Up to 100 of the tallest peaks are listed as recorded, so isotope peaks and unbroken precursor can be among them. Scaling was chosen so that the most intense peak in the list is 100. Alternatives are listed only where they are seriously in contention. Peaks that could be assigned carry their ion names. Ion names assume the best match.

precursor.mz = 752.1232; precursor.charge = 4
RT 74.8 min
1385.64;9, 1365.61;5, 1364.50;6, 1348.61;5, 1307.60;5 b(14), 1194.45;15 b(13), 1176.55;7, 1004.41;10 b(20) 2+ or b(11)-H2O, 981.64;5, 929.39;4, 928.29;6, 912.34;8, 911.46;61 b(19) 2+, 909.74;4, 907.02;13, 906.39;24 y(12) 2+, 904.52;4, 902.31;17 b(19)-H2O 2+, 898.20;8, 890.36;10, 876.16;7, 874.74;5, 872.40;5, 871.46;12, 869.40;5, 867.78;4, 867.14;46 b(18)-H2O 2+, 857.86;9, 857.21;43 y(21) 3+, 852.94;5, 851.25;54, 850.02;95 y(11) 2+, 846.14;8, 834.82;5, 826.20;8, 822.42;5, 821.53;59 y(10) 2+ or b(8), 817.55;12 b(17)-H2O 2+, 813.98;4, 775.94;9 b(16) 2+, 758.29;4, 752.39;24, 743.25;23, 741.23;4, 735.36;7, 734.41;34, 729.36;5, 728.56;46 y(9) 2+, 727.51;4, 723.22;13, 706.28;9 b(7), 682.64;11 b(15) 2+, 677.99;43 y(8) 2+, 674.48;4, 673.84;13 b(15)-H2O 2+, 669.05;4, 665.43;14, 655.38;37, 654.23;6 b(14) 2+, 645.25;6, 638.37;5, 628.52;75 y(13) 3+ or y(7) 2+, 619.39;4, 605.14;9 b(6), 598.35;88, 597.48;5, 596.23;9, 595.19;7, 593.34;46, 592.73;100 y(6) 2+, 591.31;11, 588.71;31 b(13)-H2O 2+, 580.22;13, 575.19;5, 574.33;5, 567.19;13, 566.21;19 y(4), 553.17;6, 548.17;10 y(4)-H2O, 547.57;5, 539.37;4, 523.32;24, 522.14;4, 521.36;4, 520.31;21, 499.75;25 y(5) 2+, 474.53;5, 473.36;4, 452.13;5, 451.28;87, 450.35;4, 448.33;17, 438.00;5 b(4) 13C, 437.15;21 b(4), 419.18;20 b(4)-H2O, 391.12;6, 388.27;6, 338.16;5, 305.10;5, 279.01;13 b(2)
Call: YDSAPATDGSGTALGWTVAWK[+304.2071]NNYR (firm)
Explained intensity: 50%
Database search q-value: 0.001
From protein: Streptavidin (P22629)
Position in protein: 84-108
Taxon: Streptomyces avidinii
Neutral mass: 3004.464 Da
Residues the ladder does not order: Y1-D2, S3-A4, P5-A6, D8-A13, V18-A19, N22-R25

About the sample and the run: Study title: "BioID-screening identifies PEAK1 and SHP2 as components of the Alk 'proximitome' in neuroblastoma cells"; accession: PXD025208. Material from Homo sapiens was analysed. Conditions of this sample: strain: neuroblastoma cell line expressing inducible ALK-BirA*; material: cells; extract: streptavidin pull-down of biotinylated proteins. Digestion was done with trypsin. Fragment spectra were generated by CID and measured on Orbitrap Fusion Lumos. Fragments were measured at unit resolution, so match them within 0.5 m/z.